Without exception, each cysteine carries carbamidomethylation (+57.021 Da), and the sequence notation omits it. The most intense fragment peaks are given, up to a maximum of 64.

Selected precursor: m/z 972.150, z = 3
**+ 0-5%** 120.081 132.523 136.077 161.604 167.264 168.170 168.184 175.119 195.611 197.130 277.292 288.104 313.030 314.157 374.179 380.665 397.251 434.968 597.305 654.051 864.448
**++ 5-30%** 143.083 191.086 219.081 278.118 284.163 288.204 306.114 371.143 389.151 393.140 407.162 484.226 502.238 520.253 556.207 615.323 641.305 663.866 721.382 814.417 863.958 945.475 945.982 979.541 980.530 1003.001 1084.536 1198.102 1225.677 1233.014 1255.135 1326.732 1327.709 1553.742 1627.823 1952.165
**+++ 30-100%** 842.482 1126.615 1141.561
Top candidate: SMSTLLNYDYVWDTVFHPSGAIEIR
Reliability: high
Modifications: none
Elemental formula: C133H196N32O40S
Monoisotopic mass: 2913.4007 Da
Explained intensity: 77%
Cleavages seen: 18 of 24
From protein: Amine oxidase [copper-containing] 3 (AOC3, Q16853)
Residues: 464-488
Organism: Homo sapiens
Observed mass: 2913.428 Da
Stretches of unproven order: S1-M2, P18-E23
Ion assignments: 120.081 -> imm. F | 136.077 -> imm. Y | 175.119 -> y1 | 191.086 -> a2 | 219.081 -> b2 | 278.118 -> a3 | 288.104 -> b3-H2O | 288.204 -> y2 | 306.114 -> b3 | 389.151 -> b4-H2O | 407.162 -> b4 | 502.238 -> b5-H2O | 520.253 -> b5 | 556.207 -> internal-NYDY | 615.323 -> b6-H2O | 663.866 -> y12²⁺ | 721.382 -> y13²⁺ | 814.417 -> y14²⁺ | 842.482 -> y8 | 863.958 -> y15²⁺ | 945.475 -> y16²⁺ | 945.982 -> y16²⁺ 13C | 979.541 -> y9 | 1003.001 -> y17²⁺ | 1084.536 -> y18²⁺ | 1126.615 -> y10 | 1141.561 -> y19²⁺ | 1198.102 -> y20²⁺ | 1225.677 -> y11 | 1326.732 -> y12 | 1627.823 -> y14

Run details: Organism of origin: Homo sapiens. Enzyme: trypsin. Fragmentation: HCD.